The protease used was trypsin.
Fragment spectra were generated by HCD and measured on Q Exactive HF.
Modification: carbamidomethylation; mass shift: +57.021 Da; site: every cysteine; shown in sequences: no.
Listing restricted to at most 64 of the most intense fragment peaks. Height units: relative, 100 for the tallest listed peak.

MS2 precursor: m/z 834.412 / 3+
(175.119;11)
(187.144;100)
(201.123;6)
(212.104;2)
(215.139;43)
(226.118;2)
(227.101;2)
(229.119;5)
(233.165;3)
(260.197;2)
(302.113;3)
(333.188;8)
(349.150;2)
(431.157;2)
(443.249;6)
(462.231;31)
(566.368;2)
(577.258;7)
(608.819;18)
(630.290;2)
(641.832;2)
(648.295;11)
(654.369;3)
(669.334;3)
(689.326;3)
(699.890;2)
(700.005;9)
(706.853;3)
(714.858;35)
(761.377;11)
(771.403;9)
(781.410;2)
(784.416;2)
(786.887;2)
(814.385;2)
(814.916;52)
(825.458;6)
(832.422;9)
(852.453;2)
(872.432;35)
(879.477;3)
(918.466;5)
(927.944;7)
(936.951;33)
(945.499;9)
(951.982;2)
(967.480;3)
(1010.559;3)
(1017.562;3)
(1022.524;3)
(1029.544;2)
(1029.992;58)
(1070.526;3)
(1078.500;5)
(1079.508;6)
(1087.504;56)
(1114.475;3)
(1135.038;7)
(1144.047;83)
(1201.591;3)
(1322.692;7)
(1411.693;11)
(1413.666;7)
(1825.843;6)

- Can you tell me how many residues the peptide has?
  It has 22 residues.

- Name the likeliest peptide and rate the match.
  {"TILDWEDSLPDRDLALADEASR": "99%"}

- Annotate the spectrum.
  187.14 = a2, 1144.05 = y20(2+), 1029.99 = y18(2+), 1087.50 = y19(2+), 814.92 = y15(2+), 215.14 = b2, 714.86 = y13(2+), 872.43 = y16(2+), 936.95 = y17(2+), 462.23 = y4, 608.82 = y11(2+), 175.12 = y1, 761.38 = y7, 648.30 = y6, 1411.69 = y13-17, 945.50 = y9, 771.40 = y14(2+), 832.42 = y8, 333.19 = y3, 927.94 = y17-18(2+), 577.26 = y5, 1135.04 = y20-18(2+), 443.25 = b4, 201.12 = int SL, 918.47 = b16-18(2+), 229.12 = int LD, 1078.50 = y19-18(2+), 302.11 = int DW, 431.16 = int DWE, 630.29 = y6-18